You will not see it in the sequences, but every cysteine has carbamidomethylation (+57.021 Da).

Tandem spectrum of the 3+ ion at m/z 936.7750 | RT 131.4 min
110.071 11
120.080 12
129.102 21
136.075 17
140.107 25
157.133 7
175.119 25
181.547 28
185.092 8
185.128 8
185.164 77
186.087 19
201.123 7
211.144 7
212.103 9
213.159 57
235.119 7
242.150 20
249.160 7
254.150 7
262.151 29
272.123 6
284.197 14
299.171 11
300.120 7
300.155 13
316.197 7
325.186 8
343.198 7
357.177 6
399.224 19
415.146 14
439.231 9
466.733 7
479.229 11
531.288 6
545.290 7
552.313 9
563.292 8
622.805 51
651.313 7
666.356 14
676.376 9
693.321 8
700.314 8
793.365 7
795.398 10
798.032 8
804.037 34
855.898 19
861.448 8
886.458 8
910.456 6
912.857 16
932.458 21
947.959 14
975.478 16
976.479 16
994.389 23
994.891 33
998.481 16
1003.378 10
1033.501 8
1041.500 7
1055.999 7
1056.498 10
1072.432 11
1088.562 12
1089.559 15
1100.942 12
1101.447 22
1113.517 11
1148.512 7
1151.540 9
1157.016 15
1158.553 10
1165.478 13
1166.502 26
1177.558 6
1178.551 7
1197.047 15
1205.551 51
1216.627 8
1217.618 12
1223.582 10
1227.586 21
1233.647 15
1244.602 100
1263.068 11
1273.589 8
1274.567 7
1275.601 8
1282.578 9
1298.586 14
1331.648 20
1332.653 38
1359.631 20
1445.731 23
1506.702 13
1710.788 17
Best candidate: VLADPSDDTK[+56.0262]GFFDPNTHENLTYR [90%]
Mods: propionylation on K10 | Chemical formula: C124H182N32O43 | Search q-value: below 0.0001 | Measured neutral mass: 2807.303 Da
Labelled peaks: Imm-H 110.071; Imm-F 120.080; Imm-Y 136.075; int(LA-28) 157.133; y1 175.119; int(PS) 185.092; int(LA) 185.128; a2 185.164; int(PN) 212.103; b2 213.159; int(K[+56.0262]G) 242.150; b3 284.197; int(DPS) 300.120; int(LAD) 300.155; int(TK[+56.0262]G-18) 325.186; int(TK[+56.0262]G) 343.198; int(ENL) 357.177; b4 399.224; int(DPSD) 415.146; y3 439.231; y7^2 466.733; y4 552.313; y10^2 622.805; y5 666.356; int(PSDDTK[+56.0262]) 700.314; y6 795.398; y14^2 855.898; y7 932.458; y15^2 947.959; y16^2 998.481; y8 1033.501; y17^2 1055.999; y17^2 13C 1056.498; y18^2 1113.517; y19-17^2 1148.512; y19^2 1157.016; y20-17^2 1197.047; y20^2 1205.551; y10-17 1227.586; y10 1244.602; y21^2 1263.068; y22^2 1298.586; y11 1359.631; y12 1506.702; y14 1710.788

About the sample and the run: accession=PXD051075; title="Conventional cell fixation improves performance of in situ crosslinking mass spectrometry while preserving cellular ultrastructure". Species listed for the study: Escherichia coli and Homo sapiens. The sample: strain: A549; material: cells; treatment: no fixation; dose: 1 mM labeling reagent; time: 30 min labeling; medium: Ham's F-12K with 10% FBS. Proteolysis was carried out with trypsin. Mass spectrometer Orbitrap Eclipse, fragmentation HCD.